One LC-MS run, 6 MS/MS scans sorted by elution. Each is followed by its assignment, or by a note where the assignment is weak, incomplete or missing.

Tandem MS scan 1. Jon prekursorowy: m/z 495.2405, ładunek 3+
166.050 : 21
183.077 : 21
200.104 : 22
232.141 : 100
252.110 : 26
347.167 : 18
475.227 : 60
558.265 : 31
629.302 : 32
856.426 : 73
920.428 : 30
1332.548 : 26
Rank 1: AQINHNIAM(ox)QN(deam)GR
Reliability: 90%
Error: -0.1 ppm
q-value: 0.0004
Protein match: Myozenin-2 (Myoz2, Q9JJW5)
Protein's organism: Mus musculus
Order not fixed by the main ion series: A1-Q2, I3-H5, N6-M9, G12-R13
Peak assignments:
b2-NH3 183.077
b2 200.104
y2 232.141
internal NH 252.110
y3 347.167
y4 475.227
y5-CH4SO 558.265
y6-CH4SO 629.302
y8-CH4SO 856.426
y8 920.428

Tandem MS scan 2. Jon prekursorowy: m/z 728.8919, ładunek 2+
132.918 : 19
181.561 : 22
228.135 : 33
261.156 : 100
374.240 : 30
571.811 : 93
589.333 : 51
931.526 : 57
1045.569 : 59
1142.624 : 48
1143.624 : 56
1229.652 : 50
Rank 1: INSPNSK(fo)VNTLNK
Reliability: 90%
Error: +0.7 ppm
Protein match: Trifunctional enzyme subunit alpha, mitochondrial (Hadha, Q8BMS1)
Protein's organism: Mus musculus
Order not fixed by the main ion series: I1-N2, S6-V8, N9-T10, N12-K13
Peak assignments:
b2 228.135
y2 261.156
y3 374.240
y10++ 571.811
y5 589.333
y8 931.526
y9 1045.569
y10 1142.624
y10 isotope 1143.624
y11 1229.652

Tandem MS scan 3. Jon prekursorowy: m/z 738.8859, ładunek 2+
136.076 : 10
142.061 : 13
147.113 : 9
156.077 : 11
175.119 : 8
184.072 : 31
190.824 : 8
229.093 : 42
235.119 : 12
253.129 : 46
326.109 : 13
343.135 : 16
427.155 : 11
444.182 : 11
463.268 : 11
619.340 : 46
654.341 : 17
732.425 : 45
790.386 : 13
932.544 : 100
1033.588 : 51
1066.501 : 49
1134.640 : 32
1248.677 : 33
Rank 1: (cam)-GNNTTSLLSQSVAK
Reliability: 45%
Peak assignments:
y1 147.113
b2 229.093
b3-NH3 326.109
b3 343.135
b4-NH3 427.155
b4 444.182
y6 619.340
y7 732.425
y9 932.544
y10 1033.588
y11 1134.640
y12 1248.677

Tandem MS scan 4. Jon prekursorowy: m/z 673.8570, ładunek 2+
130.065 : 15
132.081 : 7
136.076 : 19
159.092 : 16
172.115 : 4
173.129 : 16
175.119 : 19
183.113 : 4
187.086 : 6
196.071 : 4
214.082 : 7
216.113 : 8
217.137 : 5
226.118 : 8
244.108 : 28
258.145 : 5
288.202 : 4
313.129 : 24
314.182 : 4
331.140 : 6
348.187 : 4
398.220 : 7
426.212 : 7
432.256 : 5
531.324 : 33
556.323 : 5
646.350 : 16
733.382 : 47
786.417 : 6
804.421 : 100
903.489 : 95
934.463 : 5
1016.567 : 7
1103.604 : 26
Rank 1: GWSIVASDVTK(fo)R
Reliability: 90%
Error: +0.3 ppm
Protein match: Titin (Ttn, A2ASS6)
Protein's organism: Mus musculus
Order not fixed by the main ion series: G1-W2, T10-K11
Peak assignments:
Imm-W 159.092
y1 175.119
a2 216.113
b2 244.108
internal TK(fo) 258.145
b3-H2O 313.129
y2-NH3 314.182
b3 331.140
b4-H2O 426.212
y3 432.256
y4 531.324
y5 646.350
y6 733.382
y7-H2O 786.417
y7 804.421
y8 903.489
y9 1016.567
y10 1103.604

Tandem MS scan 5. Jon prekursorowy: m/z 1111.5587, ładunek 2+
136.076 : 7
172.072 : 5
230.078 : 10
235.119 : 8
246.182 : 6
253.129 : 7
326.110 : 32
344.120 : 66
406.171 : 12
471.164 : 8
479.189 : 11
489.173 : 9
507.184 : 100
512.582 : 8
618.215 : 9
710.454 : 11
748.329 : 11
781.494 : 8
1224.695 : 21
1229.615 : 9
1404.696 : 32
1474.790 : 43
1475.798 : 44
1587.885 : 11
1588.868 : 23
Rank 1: (fo)-SGGNYQISYLENSAHLTIVK
Reliability: 35%
Peak assignments:
Imm-Y 136.076
internal GN 172.072
b3 230.078
y2 246.182
b4-H2O 326.110
b4 344.120
internal NYQ 406.171
a5 479.189
b5-H2O 489.173
b5 507.184
b6-NH3 618.215
y6 710.454
b7 748.329
y7 781.494
y11 1224.695
y13 1474.790
y13 isotope 1475.798
y14 1587.885

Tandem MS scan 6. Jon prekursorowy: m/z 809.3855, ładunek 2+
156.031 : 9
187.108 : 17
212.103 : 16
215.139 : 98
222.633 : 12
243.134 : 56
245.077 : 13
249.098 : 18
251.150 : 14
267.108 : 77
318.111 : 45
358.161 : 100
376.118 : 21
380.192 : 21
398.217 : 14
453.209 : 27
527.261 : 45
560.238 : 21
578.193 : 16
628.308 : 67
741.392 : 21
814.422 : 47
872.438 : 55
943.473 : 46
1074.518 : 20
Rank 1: IEDMAMLTFLHEPA
Reliability: 90%
Error: -0.9 ppm
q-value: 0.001
Order not fixed by the main ion series: I1-E2, M4-A5, M6-L10, H11-E12, P13-A14
Peak assignments:
y2 187.108
a2 215.139
b2 243.134
internal ED 245.077
internal HE-H2O 249.098
internal LH 251.150
internal HE 267.108
internal DMA 318.111
b3 358.161
internal EDM 376.118
internal LHE 380.192
internal FLH 398.217
y4 453.209
internal FLHE 527.261
b5 560.238

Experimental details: The sample was obtained from Mus musculus. Laser microdissection of type I and II soleus fiber sarcoplasm; formic acid lysis, reduction/alkylation, tryptic digestion; ~200 ng peptides on UltiMate 3000 nano LC coupled to Q Exactive, label-free DDA; Mascot search, spectral counting. Recorded for this sample: material: soleus muscle fiber sarcoplasm, laser-microdissected; extract: tryptic digest. The peptides result from digestion with trypsin. Data acquired on Q Exactive.